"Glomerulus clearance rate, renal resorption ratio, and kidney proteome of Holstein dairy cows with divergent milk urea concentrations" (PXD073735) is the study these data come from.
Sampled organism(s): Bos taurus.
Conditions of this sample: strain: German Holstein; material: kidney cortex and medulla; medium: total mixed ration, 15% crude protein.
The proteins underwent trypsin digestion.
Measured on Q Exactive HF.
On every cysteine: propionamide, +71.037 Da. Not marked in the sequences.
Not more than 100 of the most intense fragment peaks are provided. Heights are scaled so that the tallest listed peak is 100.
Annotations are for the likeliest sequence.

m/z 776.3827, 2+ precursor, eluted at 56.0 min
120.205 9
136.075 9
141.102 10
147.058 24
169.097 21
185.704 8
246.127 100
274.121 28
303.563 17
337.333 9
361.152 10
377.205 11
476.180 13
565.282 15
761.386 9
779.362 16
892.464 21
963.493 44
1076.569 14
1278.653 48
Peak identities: 377.205 y3 +TEK | 565.282 y5 +ST | 892.464 y8 +LDV | 963.493 y9 +A | 1076.569 y10 +L | 1278.653 y12 +SD | 274.121 b2 +CV | 361.152 b3 +S | 476.180 b4 +D | 147.058 a1 | 246.127 a2
Interpretation: CVSDLALDVSTTEK
Assignment confidence: 0.99
Alternative assignments: nothing close
Mods: only the fixed ones
Chemical formula: C64H110N16O26S
Theoretical neutral mass: 1550.7498 Da
Mass error: +0.7 ppm
Share of listed intensity explained: 75%
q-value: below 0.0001
Protein: Integrin alpha-1 (ITGA1, F1MMN6)
Protein positions: 813-826
Protein's organism: Bos taurus
Precursor neutral mass: 1550.751 Da